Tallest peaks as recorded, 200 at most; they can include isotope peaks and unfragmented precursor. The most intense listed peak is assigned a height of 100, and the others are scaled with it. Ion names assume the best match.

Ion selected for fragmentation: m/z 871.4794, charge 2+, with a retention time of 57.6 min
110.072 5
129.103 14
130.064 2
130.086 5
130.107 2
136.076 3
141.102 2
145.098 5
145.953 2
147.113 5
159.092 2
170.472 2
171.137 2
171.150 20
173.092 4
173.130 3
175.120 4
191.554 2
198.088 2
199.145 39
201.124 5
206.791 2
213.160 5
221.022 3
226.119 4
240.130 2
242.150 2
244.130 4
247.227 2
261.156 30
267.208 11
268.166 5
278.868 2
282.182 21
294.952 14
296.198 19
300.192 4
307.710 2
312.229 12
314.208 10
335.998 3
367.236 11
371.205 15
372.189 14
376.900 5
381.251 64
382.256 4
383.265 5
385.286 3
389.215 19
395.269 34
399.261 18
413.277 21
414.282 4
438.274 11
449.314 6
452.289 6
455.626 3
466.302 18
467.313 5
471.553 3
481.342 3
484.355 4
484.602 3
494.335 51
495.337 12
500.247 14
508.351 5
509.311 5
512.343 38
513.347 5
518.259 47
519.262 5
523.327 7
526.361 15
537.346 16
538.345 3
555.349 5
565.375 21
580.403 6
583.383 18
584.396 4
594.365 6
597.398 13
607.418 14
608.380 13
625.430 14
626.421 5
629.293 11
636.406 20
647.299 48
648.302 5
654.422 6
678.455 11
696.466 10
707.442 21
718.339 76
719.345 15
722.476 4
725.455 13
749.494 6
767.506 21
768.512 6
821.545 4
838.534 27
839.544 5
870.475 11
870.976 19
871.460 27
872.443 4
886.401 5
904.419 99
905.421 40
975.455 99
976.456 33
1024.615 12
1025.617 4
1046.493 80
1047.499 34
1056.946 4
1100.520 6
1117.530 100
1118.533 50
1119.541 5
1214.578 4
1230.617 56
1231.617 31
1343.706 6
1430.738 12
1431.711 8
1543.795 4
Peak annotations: 147.11 -> y(1); 261.16 -> y(2); 389.22 -> y(3); 518.26 -> y(4); 647.30 -> y(5); 718.34 -> y(6); 904.42 -> y(7); 975.46 -> y(8); 1046.49 -> y(9); 1117.53 -> y(10); 1230.62 -> y(11); 1343.71 -> y(12); 1430.74 -> y(13); 199.15 -> b(2); 312.23 -> b(3); 399.26 -> b(4); 512.34 -> b(5); 625.43 -> b(6); 696.47 -> b(7); 767.51 -> b(8); 1024.62 -> b(10); 129.10 -> y(1)-H2O; 130.09 -> y(1)-NH3; 244.13 -> y(2)-NH3; 371.21 -> y(3)-H2O; 372.19 -> y(3)-NH3; 500.25 -> y(4)-H2O; 629.29 -> y(5)-H2O; 886.40 -> y(7)-H2O; 381.25 -> b(4)-H2O; 494.34 -> b(5)-H2O; 607.42 -> b(6)-H2O; 678.46 -> b(7)-H2O; 749.49 -> b(8)-H2O; 171.15 -> a(2); 173.13 -> int(LS-CO); 201.12 -> int(LS); 213.16 -> int(VL); 282.18 -> int(VLS-H2O); 296.20 -> int(LSL-H2O); 300.19 -> int(VLS); 314.21 -> int(LSL); 413.28 -> int(VLSL); 159.09 -> Imm-W; 130.11 -> y(1)-H2O 13C; 382.26 -> b(4)-H2O 13C; 414.28 -> int(VLSL) 13C; 495.34 -> b(5)-H2O 13C; 513.35 -> b(5) 13C; 519.26 -> y(4) 13C; 648.30 -> y(5) 13C; 719.35 -> y(6) 13C; 768.51 -> b(8) 13C; 905.42 -> y(7) 13C; 976.46 -> y(8) 13C; 1025.62 -> b(10) 13C; 1047.50 -> y(9) 13C; 1118.53 -> y(10) 13C; 1119.54 -> y(10) 13C2; 1231.62 -> y(11) 13C
Potential peptides:
#1 VVLSLIAAAWAEEQNK - high
Protein: Kallikrein-6 (KLK6, Q92876)
Location: 6-21

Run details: Species of origin: Homo sapiens. These are HCD spectra.